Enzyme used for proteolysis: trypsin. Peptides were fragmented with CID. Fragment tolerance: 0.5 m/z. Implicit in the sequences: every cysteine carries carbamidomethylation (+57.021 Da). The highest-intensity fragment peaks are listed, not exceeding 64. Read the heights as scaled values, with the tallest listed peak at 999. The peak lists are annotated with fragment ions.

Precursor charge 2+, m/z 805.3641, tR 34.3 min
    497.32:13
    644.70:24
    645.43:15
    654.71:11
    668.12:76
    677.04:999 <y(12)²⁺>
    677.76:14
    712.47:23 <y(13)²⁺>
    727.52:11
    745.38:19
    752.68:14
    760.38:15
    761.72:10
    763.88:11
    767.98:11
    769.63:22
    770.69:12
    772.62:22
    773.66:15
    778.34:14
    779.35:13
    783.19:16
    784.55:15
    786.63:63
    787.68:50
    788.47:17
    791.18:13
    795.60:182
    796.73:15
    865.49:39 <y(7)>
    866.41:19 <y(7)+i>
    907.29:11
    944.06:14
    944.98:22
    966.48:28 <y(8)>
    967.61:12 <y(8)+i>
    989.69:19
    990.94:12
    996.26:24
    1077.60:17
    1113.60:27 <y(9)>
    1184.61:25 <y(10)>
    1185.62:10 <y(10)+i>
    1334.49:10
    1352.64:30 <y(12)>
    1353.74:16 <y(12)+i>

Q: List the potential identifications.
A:
- WAPAAM(+15.99)TPFTEDEK	99%